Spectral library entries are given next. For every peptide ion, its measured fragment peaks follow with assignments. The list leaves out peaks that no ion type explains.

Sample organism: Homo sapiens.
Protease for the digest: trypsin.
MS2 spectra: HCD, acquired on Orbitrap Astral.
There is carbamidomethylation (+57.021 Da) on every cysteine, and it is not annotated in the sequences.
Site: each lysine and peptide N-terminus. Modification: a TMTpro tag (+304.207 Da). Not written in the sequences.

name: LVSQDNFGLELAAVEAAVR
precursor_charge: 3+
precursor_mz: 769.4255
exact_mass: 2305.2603
ms2:
  - [120.080, 100, "Imm-F"]
  - [175.118, 16, "y1"]
  - [371.189, 13, "int. AAVE"]
  - [390.303, 25, "a1"]
  - [416.258, 14, "y4"]
  - [418.300, 96, "b1"]
  - [517.369, 69, "b2"]
  - [604.398, 15, "b3"]
  - [644.371, 32, "y6"]
  - [715.405, 43, "y7"]
  - [732.464, 32, "b4"]
  - [786.444, 52, "y8"]
  - [847.490, 41, "b5"]
  - [851.939, 15, "y16²⁺"]
  - [899.530, 82, "y9"]
  - [1108.593, 39, "b7"]
  - [1198.677, 28, "y12"]
Match probability: 99%

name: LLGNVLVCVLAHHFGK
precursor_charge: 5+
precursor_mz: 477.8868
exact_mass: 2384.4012
ms2:
  - [110.071, 20, "Imm-H"]
  - [120.080, 6, "Imm-F"]
  - [172.071, 26, "int. GN"]
  - [185.164, 24, "int. VL-CO"]
  - [186.123, 10, "int. NV-CO"]
  - [209.102, 7, "int. AH"]
  - [213.159, 16, "int. VL"]
  - [214.119, 10, "int. NV"]
  - [232.110, 10, "int. VC-CO"]
  - [260.105, 14, "int. VC"]
  - [271.140, 12, "int. GNV"]
  - [275.124, 8, "int. HH"]
  - [285.133, 4, "int. HF"]
  - [305.213, 29, "tag ion"]
  - [322.188, 6, "int. LAH"]
  - [327.202, 4, "int. NVL"]
  - [359.174, 10, "int. VCV"]
  - [373.188, 8, "int. LVC"]
  - [384.221, 4, "int. LGNV"]
  - [390.302, 37, "a1"]
  - [396.736, 18, "y4²⁺"]
  - [418.298, 100, "b1"]
  - [444.225, 4, "int. CVLA"]
  - [451.317, 13, "y1"]
  - [458.252, 10, "y9³⁺"]
  - [465.266, 32, "y5²⁺"]
  - [491.273, 14, "y10³⁺"]
  - [500.783, 7, "y6²⁺"]
  - [508.341, 42, "y2"]
  - [528.968, 10, "y11³⁺"]
  - [531.381, 24, "b2"]
  - [557.324, 27, "y7²⁺"]
  - [588.402, 27, "b3"]
  - [606.860, 27, "y8²⁺"]
  - [655.409, 46, "y3"]
  - [674.453, 10, "a4"]
  - [686.875, 72, "y9²⁺"]
  - [702.445, 59, "b4"]
  - [736.408, 39, "y10²⁺"]
  - [792.466, 25, "y4"]
  - [792.951, 11, "y11²⁺"]
  - [929.521, 12, "y5"]
Match probability: 99%